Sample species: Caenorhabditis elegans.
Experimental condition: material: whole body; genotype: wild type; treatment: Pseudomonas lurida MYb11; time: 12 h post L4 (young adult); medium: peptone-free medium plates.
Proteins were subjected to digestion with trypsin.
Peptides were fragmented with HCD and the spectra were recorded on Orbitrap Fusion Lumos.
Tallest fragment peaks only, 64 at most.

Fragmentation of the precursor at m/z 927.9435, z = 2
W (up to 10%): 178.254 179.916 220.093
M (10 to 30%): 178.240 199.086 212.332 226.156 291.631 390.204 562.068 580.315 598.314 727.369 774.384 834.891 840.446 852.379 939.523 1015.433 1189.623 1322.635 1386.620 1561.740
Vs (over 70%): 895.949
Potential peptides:
1. VSGPKEEIVYSM[Oxidation]ENEK, 99%
Molecular formula: C79H127N19O30S; Monoisotopic mass: 1853.8717 Da; Precursor mass error: +0.4 ppm; Intensity explained: 69%; Backbone bonds with an ion: 8 of 15
Peak assignments:
  390.204 y3 +NEK
  1015.433 y8
  1386.620 y11 +EEI
  834.891 y14++ +GPK
  598.314 b6
  727.369 b7 +E
  840.446 b8 +I
  939.523 b9 +V
  1189.623 b11 +YS
  852.379 y7-CH4SO
  580.315 b6-H2O
  1561.740 b14-H2O
  895.949 p-CH4SO++